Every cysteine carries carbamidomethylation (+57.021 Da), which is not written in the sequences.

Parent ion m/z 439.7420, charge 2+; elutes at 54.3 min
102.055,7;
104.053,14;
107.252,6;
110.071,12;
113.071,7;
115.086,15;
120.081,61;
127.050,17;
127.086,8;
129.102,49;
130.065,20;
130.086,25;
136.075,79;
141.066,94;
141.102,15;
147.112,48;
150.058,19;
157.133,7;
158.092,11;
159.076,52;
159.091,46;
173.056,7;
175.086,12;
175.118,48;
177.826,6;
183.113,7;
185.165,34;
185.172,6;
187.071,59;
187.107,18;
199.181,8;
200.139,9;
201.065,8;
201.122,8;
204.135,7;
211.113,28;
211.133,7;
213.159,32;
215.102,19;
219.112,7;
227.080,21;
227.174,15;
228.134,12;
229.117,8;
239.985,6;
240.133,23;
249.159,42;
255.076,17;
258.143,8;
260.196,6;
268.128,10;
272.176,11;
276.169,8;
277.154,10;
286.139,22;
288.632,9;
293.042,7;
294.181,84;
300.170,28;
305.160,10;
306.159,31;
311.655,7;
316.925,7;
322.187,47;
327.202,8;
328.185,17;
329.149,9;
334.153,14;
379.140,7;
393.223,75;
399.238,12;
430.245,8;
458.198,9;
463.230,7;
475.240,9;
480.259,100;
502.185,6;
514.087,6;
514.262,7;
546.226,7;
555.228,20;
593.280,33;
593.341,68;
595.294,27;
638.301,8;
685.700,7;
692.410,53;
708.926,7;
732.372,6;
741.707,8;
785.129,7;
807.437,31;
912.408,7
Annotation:
147.112	y1 +K
294.181	y2 +F
480.259	y3 +W
593.341	y4 +I
692.410	y5 +V
807.437	y6 +D
187.071	b2 +AD
286.139	b3 +V
732.372	b6 +IWF
129.102	y1-H2O
130.086	y1-NH3
276.169	y2-H2O
277.154	y2-NH3
463.230	y3-NH3
268.128	b3-H2O
159.076	a2
258.143	a3
328.185	int DVI
399.238	int VIW
514.262	int DVIW
120.081	imm. F
159.091	imm. W
Call: ADVIWFK
Estimated confidence: 0.99
Modified residues: none
Formula: C44H63N9O10
Theoretical neutral mass: 877.4698 Da
Error: -0.4 ppm
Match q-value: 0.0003
Protein match: Titin-like isoform X8 (LOC116288075, A0A6P8H5C3)
Location: 13323-13329
Measured neutral mass: 877.469 Da

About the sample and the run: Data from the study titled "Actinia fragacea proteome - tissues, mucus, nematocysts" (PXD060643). The sample was sourced from Actinia fragacea. Sample conditions: material: nematocysts; extract: SDT buffer protein extract, trypsin digest. For digestion, trypsin was used. Which instrument? Q Exactive HF.